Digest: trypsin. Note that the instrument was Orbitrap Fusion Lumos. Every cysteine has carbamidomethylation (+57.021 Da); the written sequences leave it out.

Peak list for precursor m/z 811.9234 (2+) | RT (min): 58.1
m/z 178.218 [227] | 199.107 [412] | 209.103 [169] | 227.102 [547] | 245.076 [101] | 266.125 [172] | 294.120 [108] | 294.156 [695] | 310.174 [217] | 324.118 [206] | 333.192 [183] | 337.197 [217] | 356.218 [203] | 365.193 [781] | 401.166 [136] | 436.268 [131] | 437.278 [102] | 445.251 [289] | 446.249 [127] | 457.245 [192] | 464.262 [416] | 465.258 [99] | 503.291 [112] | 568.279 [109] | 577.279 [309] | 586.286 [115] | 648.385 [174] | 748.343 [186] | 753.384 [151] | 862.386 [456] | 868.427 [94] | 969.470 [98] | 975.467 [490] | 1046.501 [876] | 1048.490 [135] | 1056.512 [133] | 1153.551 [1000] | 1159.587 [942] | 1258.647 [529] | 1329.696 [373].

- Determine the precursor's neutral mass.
  1621.832 Da = 2 × (m/z − 1.00728).

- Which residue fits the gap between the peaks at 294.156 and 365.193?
  A residue mass of 71.037, that of alanine (A), matches the observed gap of 71.037.

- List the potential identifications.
  VGHAVLAINGMDVNGR
Assignment confidence: 99%

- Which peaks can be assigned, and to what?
  209.103: internal HA, 266.125: internal GHA, 294.156: b3, 337.197: a4, 365.193: b4, 436.268: a5, 445.251: y4, 446.249: b5-H2O, 464.262: b5, 648.385: b7, 748.343: y7, 753.384: y15-H2O^2, 862.386: y8, 975.467: y9, 1046.501: y10, 1159.587: y11, 1258.647: y12, 1329.696: y13

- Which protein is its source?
  Trafficking protein particle complex subunit 4 (TRAPPC4, Q9Y296), residues 59 to 74.